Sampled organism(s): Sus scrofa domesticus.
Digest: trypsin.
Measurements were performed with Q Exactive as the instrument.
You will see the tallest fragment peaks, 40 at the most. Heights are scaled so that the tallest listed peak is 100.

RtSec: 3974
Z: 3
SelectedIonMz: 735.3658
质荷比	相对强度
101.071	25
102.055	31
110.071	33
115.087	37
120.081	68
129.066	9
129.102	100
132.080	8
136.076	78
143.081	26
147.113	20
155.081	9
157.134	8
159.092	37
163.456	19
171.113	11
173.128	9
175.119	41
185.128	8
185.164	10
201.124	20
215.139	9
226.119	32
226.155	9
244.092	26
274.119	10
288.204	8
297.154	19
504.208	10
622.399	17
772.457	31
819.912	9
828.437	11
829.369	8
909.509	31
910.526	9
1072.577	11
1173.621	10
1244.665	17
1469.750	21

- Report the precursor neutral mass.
  (m/z − 1.00728) × 3 = 2203.076 Da.

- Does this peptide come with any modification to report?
  No modification to report.

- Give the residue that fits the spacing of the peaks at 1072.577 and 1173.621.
  Gap: 101.044 | Match: threonine (T) | Residue mass: 101.048

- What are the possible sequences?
  #1 AAENYWPQATYHGNVTLLR: 0.99

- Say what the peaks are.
  - immonium Q, 101.07
- immonium E, 102.06
- immonium H, 110.07
- a_2, 115.09
- immonium Y, 136.08
- b_2, 143.08
- immonium W, 159.09
- int. VT-CO, 173.13
- y_1, 175.12
- int. VT, 201.12
- int. TL, 215.14
- int. PQ, 226.12
- int. EN, 244.09
- y_2, 288.20
- int. PQA, 297.15
- y_7, 772.46
- y_14-NH3++, 819.91
- y_14++, 828.44
- y_8, 909.51
- y_9, 1072.58
- y_10, 1173.62
- y_11, 1244.67
- y_13, 1469.75

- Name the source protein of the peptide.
  Fatty acid synthase (A0A4X1U8L3), residues 2458 to 2476 (other genes whose proteins hold it: 8).